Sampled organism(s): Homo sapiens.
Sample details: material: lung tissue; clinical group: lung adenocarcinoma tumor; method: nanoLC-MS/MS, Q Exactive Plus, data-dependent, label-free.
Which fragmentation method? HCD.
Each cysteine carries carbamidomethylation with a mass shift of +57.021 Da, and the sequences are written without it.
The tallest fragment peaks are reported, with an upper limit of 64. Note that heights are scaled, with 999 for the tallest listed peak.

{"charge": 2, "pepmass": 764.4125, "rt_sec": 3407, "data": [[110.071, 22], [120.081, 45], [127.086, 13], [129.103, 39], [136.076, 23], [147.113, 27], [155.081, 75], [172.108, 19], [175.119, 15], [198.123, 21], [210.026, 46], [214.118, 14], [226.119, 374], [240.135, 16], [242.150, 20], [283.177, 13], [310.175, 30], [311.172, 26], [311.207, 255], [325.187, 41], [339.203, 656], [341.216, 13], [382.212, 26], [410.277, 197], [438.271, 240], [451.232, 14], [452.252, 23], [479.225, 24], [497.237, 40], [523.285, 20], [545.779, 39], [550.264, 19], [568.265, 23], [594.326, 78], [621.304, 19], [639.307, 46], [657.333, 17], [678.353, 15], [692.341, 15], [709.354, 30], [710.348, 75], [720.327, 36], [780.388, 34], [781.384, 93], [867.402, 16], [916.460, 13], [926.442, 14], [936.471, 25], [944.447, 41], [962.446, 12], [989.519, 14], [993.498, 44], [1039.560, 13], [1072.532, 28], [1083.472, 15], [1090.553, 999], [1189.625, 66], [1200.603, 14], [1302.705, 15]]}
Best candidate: PGALVPGGVADAAAAYK, almost certain, 99%
Elemental formula: C69H110N18O21
Calculated mass: 1526.8093 Da
Precursor mass error: +0.8 ppm
Cleavages seen: 13 of 16
Precursor neutral mass: 1526.810 Da
Assigned peaks: y1 = 147.113, y2 = 310.175, y4 = 452.252, y5 = 523.285, y6 = 594.326, y7 = 709.354, y8 = 780.388, y10 = 936.471, y11 = 993.498, y12 = 1090.553, y12 2+ = 545.779, y13 = 1189.625, y14 = 1302.705, b2 = 155.081, b3 = 226.119, b4 = 339.203, b5 = 438.271, y1-H2O = 129.103, a2 = 127.086, a3 = 198.123, a4 = 311.207, a5 = 410.277, int(GGV) = 214.118, int(GAL) = 242.150, int(VPGG) = 311.172, int(GALV) = 341.216, int(PGGVA) = 382.212, int(PGGVAD) = 497.237, Imm-Y = 136.076